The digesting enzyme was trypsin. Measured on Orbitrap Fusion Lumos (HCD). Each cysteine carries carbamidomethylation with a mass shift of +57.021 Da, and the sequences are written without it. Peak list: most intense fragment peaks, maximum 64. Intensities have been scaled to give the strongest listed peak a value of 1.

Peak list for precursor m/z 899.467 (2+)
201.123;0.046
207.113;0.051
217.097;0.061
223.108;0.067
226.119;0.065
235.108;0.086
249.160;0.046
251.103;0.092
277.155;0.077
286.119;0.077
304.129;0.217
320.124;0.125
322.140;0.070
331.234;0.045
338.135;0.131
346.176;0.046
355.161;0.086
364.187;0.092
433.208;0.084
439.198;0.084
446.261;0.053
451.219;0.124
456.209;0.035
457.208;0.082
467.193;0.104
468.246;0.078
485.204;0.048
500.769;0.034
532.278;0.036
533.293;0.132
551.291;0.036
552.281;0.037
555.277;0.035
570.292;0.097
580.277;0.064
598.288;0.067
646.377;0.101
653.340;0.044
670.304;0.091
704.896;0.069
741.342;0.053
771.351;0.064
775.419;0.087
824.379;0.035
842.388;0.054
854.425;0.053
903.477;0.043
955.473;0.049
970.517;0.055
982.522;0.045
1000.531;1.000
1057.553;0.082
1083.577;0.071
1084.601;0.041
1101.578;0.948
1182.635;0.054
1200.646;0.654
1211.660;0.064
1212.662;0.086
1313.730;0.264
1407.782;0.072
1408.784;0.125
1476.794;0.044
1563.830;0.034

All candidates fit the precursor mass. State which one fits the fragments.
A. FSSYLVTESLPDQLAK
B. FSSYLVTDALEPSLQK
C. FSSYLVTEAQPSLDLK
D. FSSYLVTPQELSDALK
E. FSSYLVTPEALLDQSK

D

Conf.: almost certain, 99%
Peak assignments:
201.123  VT internal
207.113  a2
217.097  b2-18
223.108  SY-28 internal
226.119  PQ internal
235.108  b2
249.160  YL-28 internal
251.103  SY internal
277.155  YL internal
304.129  b3-18
320.124  SSY-18 internal
322.140  b3
331.234  y3
338.135  SSY internal
346.176  SYL-18 internal
355.161  PQE internal
364.187  SYL internal
446.261  y4
451.219  SSYL internal
456.209  TPQE internal
457.208  a4
467.193  b4-18
468.246  PQEL internal
485.204  b4
500.769  y9^2
533.293  y5
551.291  y10^2
555.277  PQELS internal
570.292  a5
580.277  b5-18
598.288  b5
646.377  y6
670.304  PQELSD internal
775.419  y7
903.477  y8
982.522  y9-18
1000.531  y9
1083.577  y10-18
1101.578  y10
1182.635  y11-18
1200.646  y11
1313.730  y12
1476.794  y13
1563.830  y14